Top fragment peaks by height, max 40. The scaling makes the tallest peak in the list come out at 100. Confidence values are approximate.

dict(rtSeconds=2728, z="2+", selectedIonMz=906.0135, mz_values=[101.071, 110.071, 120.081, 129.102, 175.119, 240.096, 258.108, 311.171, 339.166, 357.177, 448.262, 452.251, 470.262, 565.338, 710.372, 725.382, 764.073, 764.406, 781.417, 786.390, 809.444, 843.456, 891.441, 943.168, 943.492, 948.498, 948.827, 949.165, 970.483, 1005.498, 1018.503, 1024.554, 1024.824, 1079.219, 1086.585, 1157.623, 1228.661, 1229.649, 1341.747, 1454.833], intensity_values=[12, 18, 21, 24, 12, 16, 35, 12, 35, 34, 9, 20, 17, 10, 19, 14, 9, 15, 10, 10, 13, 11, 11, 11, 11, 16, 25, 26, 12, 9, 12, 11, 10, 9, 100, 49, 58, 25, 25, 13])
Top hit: EQVLLAAPEGELLAVMK, 0.90
Modifications: none
Elemental formula: C81H139N19O25S
Cleavages seen: 7 of 16
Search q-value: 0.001
Organism: Akkermansia muciniphila
Fragment assignments: 1086.585 -> y10+, 1228.661 -> y12+, 1157.623 -> y11+, 258.108 -> b2+, 339.166 -> b3-H2O+, 357.177 -> b3+, 1341.747 -> y13+, 129.102 -> y1-H2O+, 452.251 -> b4-H2O+, 470.262 -> b4+, 240.096 -> b2-H2O+, 1454.833 -> y14+, 101.071 -> Q immonium, 565.338 -> b5-H2O+, 448.262 -> y4+

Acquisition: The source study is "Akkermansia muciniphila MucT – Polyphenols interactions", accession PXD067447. organism=Akkermansia muciniphila ATCC BAA-835. Protein digestion was performed with trypsin. The peptide ions were fragmented by HCD; the mass spectrometer was Orbitrap Exploris 480.